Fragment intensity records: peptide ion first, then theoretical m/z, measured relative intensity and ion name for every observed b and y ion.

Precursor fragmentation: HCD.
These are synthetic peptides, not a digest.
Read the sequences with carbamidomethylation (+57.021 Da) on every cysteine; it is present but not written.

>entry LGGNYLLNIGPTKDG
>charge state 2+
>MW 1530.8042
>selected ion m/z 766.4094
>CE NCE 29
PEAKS
574.283:100 (y6) / 914.494:64 (y9) / 801.410:52 (y8) / 1027.578:49 (y10) / 517.262:38 (y5) / 687.367:31 (y7) / 505.241:26 (b5) / 319.161:21 (y3) /
342.177:19 (b4) / 1190.642:19 (y11) / 618.325:16 (b6) / 171.113:15 (b2) / 958.536:12 (b9) / 228.134:12 (b3) / 1418.727:10 (y14) / 845.452:7 (b8) /
731.409:6 (b7) / 420.209:5 (y4) / 1361.706:5 (y13) / 728.893:5 (b14++) / 1304.684:3 (y12) / 1015.557:3 (b10) / 191.066:3 (y2) / 709.867:3 (y14++) /
681.357:2 (y13++) / 1213.658:1 (b12) / 595.824:1 (y11++)

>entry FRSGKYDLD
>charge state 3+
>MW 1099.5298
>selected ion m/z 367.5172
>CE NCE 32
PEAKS
134.045:100 (y1) / 576.325:49 (b5) / 427.711:37 (b7++) / 854.416:29 (b7) / 448.230:18 (b4) / 304.177:12 (b2) / 370.198:12 (b6++) / 739.389:12 (b6) /
288.666:5 (b5++) / 391.209:4 (b3)

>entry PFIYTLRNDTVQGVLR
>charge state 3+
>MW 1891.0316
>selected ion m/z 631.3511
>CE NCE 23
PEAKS
824.462:100 (y14++) / 767.920:78 (y13++) / 245.128:73 (b2) / 897.997:37 (y15++) / 358.213:30 (b3) / 622.324:28 (b5) / 686.389:24 (y12++) / 611.317:16 (b10++) /
572.352:15 (y5) / 175.119:11 (y1) / 444.293:11 (y4) / 724.880:10 (b12++) / 560.793:10 (b9++) / 635.865:9 (y11++) / 521.276:8 (b4) / 753.391:6 (b13++) /
503.279:6 (b8++) / 579.323:5 (y10++) / 286.679:4 (y5++)

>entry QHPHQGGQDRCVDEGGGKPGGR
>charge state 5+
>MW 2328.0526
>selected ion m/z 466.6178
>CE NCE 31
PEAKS
386.215:100 (y4) / 193.611:45 (y4++) / 567.929:15 (y17+++) / 289.162:15 (y3) / 248.117:13 (b7+++) / 343.191:13 (y8++) / 610.615:9 (y18+++) / 407.712:8 (y9++) /
465.225:5 (y10++) / 656.301:4 (y19+++) / 548.922:4 (y16+++) / 266.125:4 (b2) / 685.374:3 (y8) / 250.622:3 (b4++) / 175.119:2 (y1) / 448.886:2 (y13+++) /
363.178:2 (b3) / 487.228:2 (y14+++) / 314.680:2 (y7++) / 628.353:2 (y7) / 571.331:2 (y6) / 851.390:2 (y17++) / 514.310:1 (y5) / 514.760:1 (y11++) /
232.140:1 (y2) / 594.775:1 (y12++) / 257.658:1 (y5++) / 229.130:1 (y8+++) / 672.826:1 (y13++) / 529.915:1 (y15+++) / 314.651:1 (b5++) / 172.108:1 (y5+++)

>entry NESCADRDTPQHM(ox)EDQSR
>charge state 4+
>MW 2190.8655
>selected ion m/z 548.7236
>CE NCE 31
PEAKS
650.267:100 (y16+++) / 621.257:53 (y15+++) / 567.913:29 (y14+++) / 622.770:28 (y10++) / 572.246:27 (y9++) / 244.093:24 (b2) / 693.281:24 (y17+++) / 544.234:16 (y13+++) /
634.279:16 (y5) / 459.690:14 (y7++) / 781.315:14 (y6) / 390.210:13 (y3) / 520.205:13 (b13+++) / 918.373:10 (y7) / 381.833:10 (y9+++)

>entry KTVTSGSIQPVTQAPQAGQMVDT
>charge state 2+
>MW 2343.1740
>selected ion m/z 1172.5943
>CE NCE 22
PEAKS
902.494:100 (b9) / 946.430:82 (y9) / 1055.552:34 (b21++) / 1017.467:32 (y10) / 1098.615:30 (b11) / 1398.759:29 (b14) / 1006.018:28 (b20++) / 774.436:28 (b8) /
1113.065:20 (b22++) / 940.497:20 (b19++) / 1442.694:18 (y14) / 1327.722:15 (b13) / 1246.573:13 (y12) / 721.319:11 (y7) / 650.281:11 (y6) / 1199.663:10 (b12) /
1145.526:9 (y11) / 465.201:7 (y4) / 430.266:4 (b4) / 847.957:4 (b17++) / 593.260:4 (y5) / 517.298:4 (b5) / 329.218:4 (b3) / 574.320:3 (b6) /
661.352:3 (b7) / 876.468:2 (b18++) / 235.092:2 (y2)

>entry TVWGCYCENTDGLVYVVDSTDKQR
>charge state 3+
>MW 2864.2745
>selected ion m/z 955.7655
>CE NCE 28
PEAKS
948.474:100 (y8) / 1049.989:97 (y18++) / 849.406:97 (y7) / 1210.606:95 (y10) / 201.123:89 (b2) / 1131.521:88 (y19++) / 1240.047:79 (y21++) / 734.379:72 (y6) /
969.974:55 (y17++) / 175.119:52 (y1) / 605.807:51 (y10++) / 1047.543:49 (y9) / 905.453:44 (y16++) / 387.203:43 (b3) / 444.224:41 (b4) / 431.272:41 (y3) /
1309.675:39 (y11) / 848.431:36 (y15++) / 797.907:28 (y14++) / 604.255:22 (b5)